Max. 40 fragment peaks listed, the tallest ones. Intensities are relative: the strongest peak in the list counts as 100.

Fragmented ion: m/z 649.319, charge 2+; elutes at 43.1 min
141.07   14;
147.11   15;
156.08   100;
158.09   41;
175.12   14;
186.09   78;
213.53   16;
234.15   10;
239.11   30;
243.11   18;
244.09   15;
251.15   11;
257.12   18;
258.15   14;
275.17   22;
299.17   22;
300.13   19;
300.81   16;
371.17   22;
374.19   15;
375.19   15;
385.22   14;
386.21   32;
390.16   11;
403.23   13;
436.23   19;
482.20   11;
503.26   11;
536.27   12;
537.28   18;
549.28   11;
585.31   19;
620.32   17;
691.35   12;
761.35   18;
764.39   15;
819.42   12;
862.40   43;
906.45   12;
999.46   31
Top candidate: NAIHTYVQAGSH
Chance of being right: 99%
Other contenders: none in contention
Chemical formula: C56H84N18O18
Monoisotopic mass: 1296.6211 Da
Matched intensity: 58%
Backbone bonds with an ion: 8 of 11
From protein: Catalase (Cat, P04762)
Organism: Rattus norvegicus
Neutral mass: 1296.623 Da
Specificity: one end was not made by the enzyme
Order not shown by the fragments: N1-A2, Y6-Q8
Annotated peaks: 156.08 is y(1), 158.09 is a(2), 186.09 is b(2), 239.11 is int HT, 243.11 is y(2), 251.15 is int IH, 257.12 is int QAG, 299.17 is b(3), 300.13 is y(3), 371.17 is y(4), 436.23 is b(4), 482.20 is y(5)-NH3, 537.28 is b(5), 761.35 is y(7), 862.40 is y(8), 999.46 is y(9)

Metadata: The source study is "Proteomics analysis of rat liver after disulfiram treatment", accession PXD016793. The sample material stems from Rattus norvegicus. Sample conditions: strain: Sprague-Dawley; material: liver; treatment: none (standard diet alone); dose: 0 mg/kg body weight; medium: standard diet; time: 12 weeks. Digestion: trypsin. The instrument in this experiment was Q Exactive; ions were fragmented by HCD.